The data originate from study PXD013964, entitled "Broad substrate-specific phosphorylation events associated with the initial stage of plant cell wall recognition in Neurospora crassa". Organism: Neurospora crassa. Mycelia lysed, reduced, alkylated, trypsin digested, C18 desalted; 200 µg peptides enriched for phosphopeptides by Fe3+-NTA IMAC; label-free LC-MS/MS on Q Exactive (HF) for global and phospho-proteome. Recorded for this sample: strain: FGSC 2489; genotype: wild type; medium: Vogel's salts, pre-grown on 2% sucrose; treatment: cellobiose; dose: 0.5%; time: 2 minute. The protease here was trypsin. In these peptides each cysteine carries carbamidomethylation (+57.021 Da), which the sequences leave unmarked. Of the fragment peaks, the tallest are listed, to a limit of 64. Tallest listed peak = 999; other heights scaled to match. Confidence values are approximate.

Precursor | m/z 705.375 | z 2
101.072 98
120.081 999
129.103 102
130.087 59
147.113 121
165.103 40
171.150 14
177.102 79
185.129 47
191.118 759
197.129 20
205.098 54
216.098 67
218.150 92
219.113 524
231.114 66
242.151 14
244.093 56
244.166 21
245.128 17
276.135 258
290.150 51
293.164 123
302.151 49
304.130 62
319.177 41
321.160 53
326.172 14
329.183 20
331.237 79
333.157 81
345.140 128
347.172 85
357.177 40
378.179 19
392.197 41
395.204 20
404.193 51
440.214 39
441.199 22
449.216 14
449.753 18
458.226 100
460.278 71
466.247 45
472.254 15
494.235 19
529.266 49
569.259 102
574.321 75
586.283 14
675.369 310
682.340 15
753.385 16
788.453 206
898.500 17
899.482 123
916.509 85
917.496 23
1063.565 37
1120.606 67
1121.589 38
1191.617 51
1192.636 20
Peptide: AFAGFQITNELAK (high, 99%)
Modifications: none
Elemental formula: C65H100N16O19
Backbone bonds with an ion: 11 of 12
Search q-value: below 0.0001
Protein match: Ornithine carbamoyltransferase, mitochondrial (arg-12, Q1K5I2)
Position in protein: 292-304
Organism: Neurospora crassa
Order taken from the database: A1-F2
Peaks accounted for:
101.072 98 imm(Q)
120.081 999 imm(F)
129.103 102 y1-H2O
130.087 59 y1-NH3
147.113 121 y1
165.103 40 ?
171.150 14 ?
177.102 79 GF-CO internal
185.129 47 LA internal
191.118 759 a2
197.129 20 ?
205.098 54 GF internal
216.098 67 TN internal
218.150 92 y2
219.113 524 b2
231.114 66 ?
242.151 14 QI internal
244.093 56 NE internal
244.166 21 ?
245.128 17 ?
276.135 258 FQ internal
290.150 51 b3
293.164 123 ?
302.151 49 ?
304.130 62 ?
319.177 41 a4
321.160 53 ?
326.172 14 ?
329.183 20 y6-H2O^2+
331.237 79 y3
333.157 81 GFQ internal
345.140 128 TNE internal
347.172 85 b4
357.177 40 NEL internal
378.179 19 ?
392.197 41 ?
395.204 20 ?
404.193 51 AGFQ internal
440.214 39 ?
441.199 22 ?
449.216 14 ?
449.753 18 y8-H2O^2+
458.226 100 ITNE internal
460.278 71 y4
466.247 45 ?
472.254 15 ?
494.235 19 ?
529.266 49 ?
569.259 102 ?
574.321 75 y5
586.283 14 ?
675.369 310 y6
682.340 15 ?
753.385 16 ?
788.453 206 y7
898.500 17 y8-H2O
899.482 123 y8-NH3
916.509 85 y8
917.496 23 ?
1063.565 37 ?
1120.606 67 y10
1121.589 38 ?
1191.617 51 ?
1192.636 20 ?